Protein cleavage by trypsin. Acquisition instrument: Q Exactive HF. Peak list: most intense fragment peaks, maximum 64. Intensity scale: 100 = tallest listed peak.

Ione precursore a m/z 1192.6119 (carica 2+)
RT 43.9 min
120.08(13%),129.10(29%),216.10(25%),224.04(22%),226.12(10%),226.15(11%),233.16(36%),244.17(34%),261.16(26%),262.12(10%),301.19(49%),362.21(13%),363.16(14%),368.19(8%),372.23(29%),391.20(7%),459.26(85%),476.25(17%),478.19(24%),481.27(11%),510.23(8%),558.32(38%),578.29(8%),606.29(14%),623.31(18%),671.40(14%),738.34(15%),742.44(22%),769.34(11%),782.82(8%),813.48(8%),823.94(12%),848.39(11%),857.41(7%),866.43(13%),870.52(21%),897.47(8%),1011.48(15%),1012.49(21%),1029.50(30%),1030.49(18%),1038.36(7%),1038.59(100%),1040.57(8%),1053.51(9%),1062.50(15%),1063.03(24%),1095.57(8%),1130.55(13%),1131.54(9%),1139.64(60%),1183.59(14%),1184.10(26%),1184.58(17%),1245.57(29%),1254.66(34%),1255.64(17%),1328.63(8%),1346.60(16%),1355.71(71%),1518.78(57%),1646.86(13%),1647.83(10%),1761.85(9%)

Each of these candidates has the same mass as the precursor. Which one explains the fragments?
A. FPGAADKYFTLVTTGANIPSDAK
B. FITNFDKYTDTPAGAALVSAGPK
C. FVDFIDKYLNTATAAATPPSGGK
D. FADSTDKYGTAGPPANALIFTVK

The answer is B, FITNFDKYTDTPAGAALVSAGPK.

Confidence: 99%
Identified fragments: 1038.59 y12; 459.26 y5; 1355.71 y15; 1139.64 y13; 1518.78 y16; 301.19 y3; 558.32 y6; 233.16 a2; 1254.66 y14; 244.17 y2; 1029.50 b8; 1245.57 b10; 129.10 y1-18; 372.23 y4; 1184.10 parent-17^2; 261.16 b2; 216.10 TN internal; 478.19 TNFD internal; 742.44 y8; 1012.49 b8-17; 623.31 b5; 476.25 b4; 1062.50 b21-17^2; 738.34 b6; 1011.48 b8-18; 606.29 b5-17; 1183.59 parent-18^2; 671.40 y7; 363.16 TNF internal; 866.43 b7; 362.21 b3; 120.08 immonium F; 1646.86 y17; 1130.55 b9; 823.94 y17^2; 226.15 y2-18; 848.39 b16-18^2; 481.27 PAGAAL internal; 226.12 PAG internal; 262.12 NF internal; 813.48 y9; 368.19 PAGAA internal; 1328.63 b11-18; 391.20 FDK internal; 857.41 b16^2